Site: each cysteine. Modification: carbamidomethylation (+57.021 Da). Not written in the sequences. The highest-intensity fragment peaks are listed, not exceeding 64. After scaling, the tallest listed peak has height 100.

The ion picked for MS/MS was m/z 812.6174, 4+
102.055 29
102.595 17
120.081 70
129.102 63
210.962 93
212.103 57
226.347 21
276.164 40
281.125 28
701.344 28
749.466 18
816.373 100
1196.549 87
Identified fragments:
276.164 y2+ +TR
1196.549 y9+
701.344 b7+
816.373 b8+ +D
212.103 internal-PN
102.055 immonium E
120.081 immonium F
Candidates, best first:
* KTDGEVADPNSEIAFTM[Oxidation]QTPEYCKNETR (prob. 60%)

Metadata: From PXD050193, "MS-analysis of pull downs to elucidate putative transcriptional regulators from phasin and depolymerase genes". Biological source: Cupriavidus necator H16. Conditions of this sample: strain: Re2058/pCB113 (derived from H16); material: promoter pull-down eluate from crude protein extract; medium: mineral salts medium with canola oil and urea; treatment: promoter DNA pull-down. Enzyme: trypsin. What were the spectra measured on? Q Exactive HF. The peak lists were processed by MaxQuant, which moves fragments of known charge to their 1+ m/z.